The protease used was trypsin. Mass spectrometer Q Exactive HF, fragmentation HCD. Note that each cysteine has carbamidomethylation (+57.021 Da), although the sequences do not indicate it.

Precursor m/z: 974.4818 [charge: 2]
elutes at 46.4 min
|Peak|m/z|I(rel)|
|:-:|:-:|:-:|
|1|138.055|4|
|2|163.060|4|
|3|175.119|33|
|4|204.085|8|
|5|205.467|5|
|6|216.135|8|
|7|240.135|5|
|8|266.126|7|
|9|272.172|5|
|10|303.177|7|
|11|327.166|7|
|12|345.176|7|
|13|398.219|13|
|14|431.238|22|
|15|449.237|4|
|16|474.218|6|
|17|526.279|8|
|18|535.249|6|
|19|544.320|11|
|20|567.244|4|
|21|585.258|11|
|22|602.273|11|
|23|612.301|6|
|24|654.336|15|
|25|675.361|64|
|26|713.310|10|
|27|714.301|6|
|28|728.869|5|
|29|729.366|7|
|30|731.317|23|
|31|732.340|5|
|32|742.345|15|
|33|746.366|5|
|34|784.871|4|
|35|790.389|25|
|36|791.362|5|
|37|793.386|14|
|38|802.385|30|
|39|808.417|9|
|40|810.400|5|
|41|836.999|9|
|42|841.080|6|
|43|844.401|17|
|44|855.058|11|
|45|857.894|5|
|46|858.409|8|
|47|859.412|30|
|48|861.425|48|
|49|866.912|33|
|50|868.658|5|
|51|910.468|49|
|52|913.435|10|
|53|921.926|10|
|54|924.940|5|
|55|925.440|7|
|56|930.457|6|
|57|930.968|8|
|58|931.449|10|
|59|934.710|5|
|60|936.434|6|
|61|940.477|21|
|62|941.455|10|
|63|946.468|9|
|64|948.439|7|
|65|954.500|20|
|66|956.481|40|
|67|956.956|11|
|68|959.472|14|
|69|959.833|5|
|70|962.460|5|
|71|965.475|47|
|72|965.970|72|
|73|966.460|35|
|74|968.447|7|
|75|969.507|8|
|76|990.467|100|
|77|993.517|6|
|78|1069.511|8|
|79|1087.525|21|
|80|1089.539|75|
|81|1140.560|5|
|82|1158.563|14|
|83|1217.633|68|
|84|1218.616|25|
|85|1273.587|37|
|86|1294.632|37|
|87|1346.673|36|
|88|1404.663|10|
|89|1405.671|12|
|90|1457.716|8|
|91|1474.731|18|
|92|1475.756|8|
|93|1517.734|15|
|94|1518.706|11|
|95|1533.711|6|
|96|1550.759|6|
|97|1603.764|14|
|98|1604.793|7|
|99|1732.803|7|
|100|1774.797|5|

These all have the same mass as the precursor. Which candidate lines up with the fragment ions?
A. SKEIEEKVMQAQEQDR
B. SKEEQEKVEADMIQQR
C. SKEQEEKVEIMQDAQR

B
Matched b and y ions per candidate: 8 for A, 27 for B and 18 for C.

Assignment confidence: very strong, 99%
Assigned peaks: y1 at 175.119; b2 at 216.135; y2 at 303.177; b3-H2O at 327.166; b3 at 345.176; y3 at 431.238; b4 at 474.218; y4 at 544.320; b5-NH3 at 585.258; b5 at 602.273; y5 at 675.361; b6-H2O at 713.310; b6-NH3 at 714.301; y12-H2O(2+) at 728.869; y12-NH3(2+) at 729.366; b6 at 731.317; y6 at 790.389; y13-H2O(2+) at 793.386; y13(2+) at 802.385; y7-NH3 at 844.401; y14-H2O(2+) at 857.894; y14-NH3(2+) at 858.409; b7 at 859.412; y7 at 861.425; y14(2+) at 866.912; y15(2+) at 930.968; b8-H2O at 940.477; b8-NH3 at 941.455; prec-H2O(2+) at 965.475; prec-NH3(2+) at 965.970; y8 at 990.467; b9-H2O at 1069.511; b9 at 1087.525; y9 at 1089.539; b10-H2O at 1140.560; b10 at 1158.563; y10 at 1217.633; b11 at 1273.587; y11 at 1346.673; y12-NH3 at 1457.716; y12 at 1474.731; b13 at 1517.734; y13 at 1603.764; y14 at 1732.803